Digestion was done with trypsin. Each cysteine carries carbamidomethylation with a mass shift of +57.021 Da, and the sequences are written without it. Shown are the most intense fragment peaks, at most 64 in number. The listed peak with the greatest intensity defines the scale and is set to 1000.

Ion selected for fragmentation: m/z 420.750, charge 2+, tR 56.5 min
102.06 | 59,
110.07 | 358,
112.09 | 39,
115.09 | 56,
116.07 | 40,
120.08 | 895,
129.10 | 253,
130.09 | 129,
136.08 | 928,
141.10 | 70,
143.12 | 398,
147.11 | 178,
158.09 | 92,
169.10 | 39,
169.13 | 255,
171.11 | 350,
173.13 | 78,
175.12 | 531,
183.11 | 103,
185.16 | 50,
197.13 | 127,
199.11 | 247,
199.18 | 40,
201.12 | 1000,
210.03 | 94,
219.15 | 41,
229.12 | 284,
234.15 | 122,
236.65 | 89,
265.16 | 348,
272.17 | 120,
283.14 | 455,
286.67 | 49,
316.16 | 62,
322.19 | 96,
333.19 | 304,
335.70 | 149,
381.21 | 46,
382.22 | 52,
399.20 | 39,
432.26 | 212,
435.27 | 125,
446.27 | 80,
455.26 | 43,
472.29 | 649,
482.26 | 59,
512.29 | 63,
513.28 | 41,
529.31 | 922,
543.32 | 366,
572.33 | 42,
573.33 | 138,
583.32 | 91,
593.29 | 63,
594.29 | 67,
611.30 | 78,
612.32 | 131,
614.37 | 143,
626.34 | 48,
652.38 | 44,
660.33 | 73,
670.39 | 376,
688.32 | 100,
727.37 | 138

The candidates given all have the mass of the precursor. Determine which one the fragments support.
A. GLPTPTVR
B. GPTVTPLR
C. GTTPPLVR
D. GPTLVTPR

GLPTPTVR (A). Matched b and y ion counts: 7 for A, 1 for B, 1 for C and 3 for D.

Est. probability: 0.95
Peak identities: 175.12 y1 +R; 472.29 y4 +PTV; 236.65 y4++; 573.33 y5 +T; 670.39 y6 +P; 335.70 y6++; 171.11 b2 +GL; 158.09 y1-NH3; 455.26 y4-NH3; 652.38 y6-H2O; 143.12 a2; 112.09 immonium R-NH3